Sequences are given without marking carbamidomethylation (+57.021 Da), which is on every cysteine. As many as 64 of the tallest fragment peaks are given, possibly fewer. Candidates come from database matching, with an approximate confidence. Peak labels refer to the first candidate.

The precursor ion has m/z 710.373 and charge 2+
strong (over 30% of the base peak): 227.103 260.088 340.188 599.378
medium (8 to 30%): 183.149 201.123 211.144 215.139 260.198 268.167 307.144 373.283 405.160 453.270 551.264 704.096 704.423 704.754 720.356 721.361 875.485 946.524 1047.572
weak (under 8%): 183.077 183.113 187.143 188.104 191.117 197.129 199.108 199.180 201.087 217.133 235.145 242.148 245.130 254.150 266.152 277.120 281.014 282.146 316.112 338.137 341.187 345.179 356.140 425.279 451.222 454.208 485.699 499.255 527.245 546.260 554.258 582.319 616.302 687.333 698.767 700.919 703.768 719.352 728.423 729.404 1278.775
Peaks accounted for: 260.198 (y2 +LK) | 373.283 (y3 +L) | 599.378 (y5 +PE) | 728.423 (y6 +E) | 875.485 (y7 +F) | 946.524 (y8 +A) | 1047.572 (y9 +T) | 260.088 (b3 +SGD) | 527.245 (b6-18) | 187.143 (internal-LT-28) | 197.129 (internal-LT-18) | 199.108 (internal-EP-28) | 215.139 (internal-LT) | 227.103 (internal-EP) | 277.120 (internal-FE) | 340.188 (internal-PEL) | 453.270 (internal-PELL)
Likeliest peptide: SGDLTAFEPELLK
Estimated probability: 99%
Competing matches: -
Modified residues: none
Matched intensity: 59%
Cleavages seen: 8 of 12
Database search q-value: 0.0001
Observed mass: 1418.731 Da
Order not shown by the fragments: S1-D3, P9-E10, L12-K13

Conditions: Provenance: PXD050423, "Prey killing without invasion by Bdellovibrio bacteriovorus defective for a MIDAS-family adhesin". Proteomics of empty E. coli prey bdelloplasts left after predation by a Bdellovibrio bacteriovorus mutant lacking the MIDAS adhesin gene bd0875. The aim was to show that predator proteins secreted during failed invasion remain in the dead prey. A single enriched sample was analysed. Sample conditions: organism: Escherichia coli prey with Bdellovibrio bacteriovorus predator; strain: B. bacteriovorus HD100 Δbd0875 on E. coli S17-1; material: empty bdelloplasts enriched by Percoll gradient; genotype: predator deletion of bd0875 (MIDAS adhesin). enzyme=trypsin. Tandem mass spectra were obtained on Q Exactive by means of HCD fragmentation.